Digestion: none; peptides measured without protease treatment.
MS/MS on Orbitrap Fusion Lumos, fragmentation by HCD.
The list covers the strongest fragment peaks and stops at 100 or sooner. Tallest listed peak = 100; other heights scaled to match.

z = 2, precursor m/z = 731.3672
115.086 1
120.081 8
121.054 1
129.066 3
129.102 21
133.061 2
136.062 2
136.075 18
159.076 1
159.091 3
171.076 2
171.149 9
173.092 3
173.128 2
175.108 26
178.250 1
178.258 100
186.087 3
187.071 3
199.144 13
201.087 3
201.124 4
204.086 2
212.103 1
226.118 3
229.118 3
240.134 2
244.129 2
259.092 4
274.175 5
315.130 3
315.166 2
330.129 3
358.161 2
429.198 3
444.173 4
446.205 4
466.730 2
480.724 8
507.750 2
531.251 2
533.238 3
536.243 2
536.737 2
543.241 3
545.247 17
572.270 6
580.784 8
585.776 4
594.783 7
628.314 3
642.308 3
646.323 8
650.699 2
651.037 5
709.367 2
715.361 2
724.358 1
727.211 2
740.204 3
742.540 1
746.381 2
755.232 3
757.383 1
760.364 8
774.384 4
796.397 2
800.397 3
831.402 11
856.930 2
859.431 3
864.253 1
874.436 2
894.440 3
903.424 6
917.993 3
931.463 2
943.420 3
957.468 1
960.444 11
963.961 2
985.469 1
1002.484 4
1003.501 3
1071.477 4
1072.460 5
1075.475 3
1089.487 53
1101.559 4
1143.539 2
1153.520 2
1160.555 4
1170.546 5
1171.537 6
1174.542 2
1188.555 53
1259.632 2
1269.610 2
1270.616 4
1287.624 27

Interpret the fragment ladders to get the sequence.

The 2+ precursor ion, m/z 731.3672, has neutral mass 1460.720 Da.

b series, reading in from the N-terminus, initial value a proton (1.007):
b? 187.071: +186.064 = perhaps W, or A + D, or E + G (order unknown)
b? 315.166: +128.095 = K
b? 446.205: +131.039 = M
b? 533.238: +87.033 = S
b? 646.323: +113.085 = L/I
b? 760.364: +114.041 = N
b? 831.402: +71.038 = A
b? 960.444: +129.042 = E
b? 1089.487: +129.043 = E
b? 1188.555: +99.068 = V
b? 1287.624: +99.069 = V
Beyond the last b ion, up to the whole peptide (MH+, less water): 156.09 = perhaps R, or G + V (order unknown)

So far the sequence reads [186.064]KMSLNAEEVV[156.09], with masses in place of the unread parts. Leu and Ile weigh the same, so both are written L.

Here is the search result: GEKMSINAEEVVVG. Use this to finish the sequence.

186.064 Da is GE, whose residues add up to 186.064.
156.09 Da is VG, whose residues add up to 156.090.
The whole peptide comes to 1460.718 Da, against 1460.720 measured.

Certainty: 99%
Annotated peaks:
m/z 175.108: y2
m/z 274.175: y3
m/z 187.071: b2
m/z 315.166: b3
m/z 446.205: b4
m/z 533.238: b5
m/z 646.323: b6
m/z 760.364: b7
m/z 831.402: b8
m/z 960.444: b9
m/z 480.724: b9^2
m/z 1089.487: b10
m/z 545.247: b10^2
m/z 1188.555: b11
m/z 594.783: b11^2
m/z 1287.624: b12
m/z 628.314: b6-18
m/z 943.420: b9-17
m/z 1071.477: b10-18
m/z 1072.460: b10-17
m/z 536.243: b10-18^2
m/z 536.737: b10-17^2
m/z 1170.546: b11-18
m/z 1171.537: b11-17
m/z 585.776: b11-18^2
m/z 1269.610: b12-18
m/z 159.076: a2
m/z 1160.555: a11
m/z 1259.632: a12
m/z 171.149: int. VV-28
m/z 173.092: int. AE-28
m/z 173.128: int. SI-28
m/z 186.087: int. NA
m/z 199.144: int. VV
m/z 201.087: int. AE
m/z 201.124: int. SI
m/z 229.118: int. EV
m/z 259.092: int. EE
m/z 315.130: int. NAE
m/z 330.129: int. AEE
m/z 358.161: int. EEV
m/z 429.198: int. AEEV
m/z 444.173: int. NAEE